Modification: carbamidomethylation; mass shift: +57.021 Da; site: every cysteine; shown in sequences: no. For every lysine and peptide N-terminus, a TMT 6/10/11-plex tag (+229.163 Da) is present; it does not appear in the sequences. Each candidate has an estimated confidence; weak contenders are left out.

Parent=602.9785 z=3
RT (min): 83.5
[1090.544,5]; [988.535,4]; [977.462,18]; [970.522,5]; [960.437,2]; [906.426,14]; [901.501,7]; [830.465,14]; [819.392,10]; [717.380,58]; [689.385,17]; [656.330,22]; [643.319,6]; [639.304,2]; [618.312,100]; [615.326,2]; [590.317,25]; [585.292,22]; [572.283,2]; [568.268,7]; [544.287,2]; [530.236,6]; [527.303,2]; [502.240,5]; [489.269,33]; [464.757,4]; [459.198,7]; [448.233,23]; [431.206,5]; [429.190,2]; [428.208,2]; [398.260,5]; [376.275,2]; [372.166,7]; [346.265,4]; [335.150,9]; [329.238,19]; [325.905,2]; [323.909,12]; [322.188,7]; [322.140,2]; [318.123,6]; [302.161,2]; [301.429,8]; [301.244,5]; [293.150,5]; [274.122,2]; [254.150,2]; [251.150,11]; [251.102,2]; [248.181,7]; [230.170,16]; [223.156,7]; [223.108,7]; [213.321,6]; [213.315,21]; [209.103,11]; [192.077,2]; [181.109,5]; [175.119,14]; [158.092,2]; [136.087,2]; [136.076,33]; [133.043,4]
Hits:
#1 VCEVIASYAHLCR: confident, 99%
Monoisotopic mass: 1805.9120 Da
Precursor mass error: +1.0 ppm
Bonds covered: 12 of 12
Species: Mus musculus
Neutral mass: 1805.914 Da
Explained peaks:
175.119 y1 +R
335.150 y2 +C
448.233 y3 +L
585.292 y4 +H
293.150 y4^2
656.330 y5 +A
819.392 y6 +Y
906.426 y7 +S
977.462 y8 +A
1090.544 y9 +I
329.238 b1 +V
489.269 b2 +C
618.312 b3 +E
717.380 b4 +V
830.465 b5 +I
901.501 b6 +A
988.535 b7 +S
158.092 y1-NH3
318.123 y2-NH3
431.206 y3-NH3
568.268 y4-NH3
639.304 y5-NH3
960.437 y8-NH3
970.522 b7-H2O
301.244 a1
590.317 a3
689.385 a4
181.109 internal-AH-CO
209.103 internal-AH
223.108 internal-SY-CO
223.156 internal-HL-CO
251.102 internal-SY
251.150 internal-HL
274.122 internal-LC
322.140 internal-ASY
322.188 internal-AHL
372.166 internal-YAH
459.198 internal-SYAH
133.043 imm. C(cam)
136.076 imm. Y
230.170 intact tag

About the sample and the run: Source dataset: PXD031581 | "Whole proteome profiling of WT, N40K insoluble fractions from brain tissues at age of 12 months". Sample species: Mus musculus. Insoluble proteome of hippocampus from 12-month-old wild-type and N40K transgenic mice (splicing-related Alzheimer's disease model) was profiled to find protein changes in insoluble fractions. Samples were TMT-multiplexed and fractionated by basic pH reverse-phase chromatography before LC-MS/MS. Recorded for this sample: run type: fraction series; material: hippocampus; time: 12 months of age; extract: RIPA-insoluble fraction (8 M urea, 2% SDS); tmt mix: wild type and N40K transgenic; fraction: 25. Enzyme: trypsin. Mass spectrometer: Q Exactive HF. Fragmentation method: HCD.